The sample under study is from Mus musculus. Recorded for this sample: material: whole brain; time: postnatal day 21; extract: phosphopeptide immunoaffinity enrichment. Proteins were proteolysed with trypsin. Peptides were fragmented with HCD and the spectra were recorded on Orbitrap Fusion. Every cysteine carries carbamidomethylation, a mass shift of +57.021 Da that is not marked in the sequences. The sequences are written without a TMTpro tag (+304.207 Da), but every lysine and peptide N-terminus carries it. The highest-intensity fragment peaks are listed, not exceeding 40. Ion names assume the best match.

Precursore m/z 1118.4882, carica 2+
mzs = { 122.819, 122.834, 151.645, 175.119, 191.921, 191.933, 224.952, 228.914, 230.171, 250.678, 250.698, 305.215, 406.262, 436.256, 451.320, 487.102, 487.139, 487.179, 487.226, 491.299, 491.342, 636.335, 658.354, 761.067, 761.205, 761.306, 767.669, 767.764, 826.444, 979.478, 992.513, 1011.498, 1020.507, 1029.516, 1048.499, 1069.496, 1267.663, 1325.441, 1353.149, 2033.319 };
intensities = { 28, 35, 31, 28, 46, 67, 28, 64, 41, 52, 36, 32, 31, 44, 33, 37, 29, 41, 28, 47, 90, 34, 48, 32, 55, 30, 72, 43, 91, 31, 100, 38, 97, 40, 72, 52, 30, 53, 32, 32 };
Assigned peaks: 175.119 is y1, 305.215 is whole tag, 436.256 is b1, 636.335 is b3, 658.354 is y6, 826.444 is y8, 979.478 is b6, 992.513 is y10-H3PO4, 1048.499 is b7-H3PO4, 1069.496 is precursor-H3PO4^2
Leading candidate: MEAEVDS[Phospho]PS[Phospho]PAPSLGER (90%)
Chemical formula: C81[13C]7H145N21[15N]2O38P2S | Precursor mass error: +5.6 ppm | Backbone bonds with an ion: 6 of 16 | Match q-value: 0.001 | Protein match: Chromodomain helicase DNA binding protein 3 (Chd3, B1AR17) | Location: 1645-1661 | Protein's organism: Mus musculus | Neutral mass: 2234.962 Da | Order not shown by the fragments: E2-A3, E4-D6, S7-S9, P10-A11, P12-E16